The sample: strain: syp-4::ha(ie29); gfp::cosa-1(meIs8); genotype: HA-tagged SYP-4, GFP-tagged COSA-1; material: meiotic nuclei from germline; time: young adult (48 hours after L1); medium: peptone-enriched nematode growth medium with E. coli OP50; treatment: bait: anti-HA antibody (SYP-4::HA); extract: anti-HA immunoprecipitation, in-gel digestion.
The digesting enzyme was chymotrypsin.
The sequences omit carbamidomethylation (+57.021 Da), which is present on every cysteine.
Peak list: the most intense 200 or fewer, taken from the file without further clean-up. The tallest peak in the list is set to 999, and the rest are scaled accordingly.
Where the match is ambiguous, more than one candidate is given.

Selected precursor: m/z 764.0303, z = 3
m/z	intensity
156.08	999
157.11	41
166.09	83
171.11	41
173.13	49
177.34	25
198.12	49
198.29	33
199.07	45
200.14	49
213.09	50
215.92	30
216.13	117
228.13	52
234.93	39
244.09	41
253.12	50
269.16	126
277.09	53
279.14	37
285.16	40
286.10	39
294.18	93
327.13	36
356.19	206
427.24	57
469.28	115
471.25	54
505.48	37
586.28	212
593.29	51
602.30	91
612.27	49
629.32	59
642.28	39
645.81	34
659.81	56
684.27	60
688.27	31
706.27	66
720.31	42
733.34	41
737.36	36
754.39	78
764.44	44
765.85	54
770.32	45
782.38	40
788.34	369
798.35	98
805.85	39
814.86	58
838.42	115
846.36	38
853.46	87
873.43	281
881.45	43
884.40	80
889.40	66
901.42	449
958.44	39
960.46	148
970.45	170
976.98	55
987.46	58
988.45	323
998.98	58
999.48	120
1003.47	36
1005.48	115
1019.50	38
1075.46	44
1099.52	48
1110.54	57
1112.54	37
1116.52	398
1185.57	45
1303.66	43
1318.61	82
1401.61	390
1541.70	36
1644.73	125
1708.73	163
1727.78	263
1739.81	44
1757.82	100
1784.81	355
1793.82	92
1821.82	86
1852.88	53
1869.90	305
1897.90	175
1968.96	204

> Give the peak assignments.
y1 +H at 156.08 | y2 +I at 269.16 | y3 +S at 356.19 | y4 +I at 469.28 | b3 +RWQ at 471.25 | b4 +D at 586.28 | b6 +DS at 788.34 | b7 +L at 901.42 | b8 +S at 988.45 | b10(2+) +KS at 602.30 | b11 +D at 1318.61 | b11(2+) at 659.81 | b12(2+) +M(+15.99) at 733.34 | b14 +EN at 1708.73 | b15 +I at 1821.82 | y10-CH4SO at 1110.54 | b5-NH3 at 684.27 | b6-H2O at 770.32 | b7-NH3 at 884.40 | b8-H2O at 970.45 | b9-NH3 at 1099.52 | b10-H2O at 1185.57 | b10-H2O(2+) at 593.29 | b14-CH4SO at 1644.73 | b14-NH3(2+) at 846.36 | b15-CH4SO at 1757.82 | a7 at 873.43 | a8 at 960.46 | a15 at 1793.82 | SK-H2O internal at 198.12 | NI-CO internal at 200.14 | SK internal at 216.13 | NI internal at 228.13 | QD internal at 244.09 | M(+15.99)E internal at 277.09

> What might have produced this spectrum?
RWQDDSLSKSDM(+15.99)ENIISIH [0.99]

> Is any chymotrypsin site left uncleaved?
2 altogether: after W2 and L7.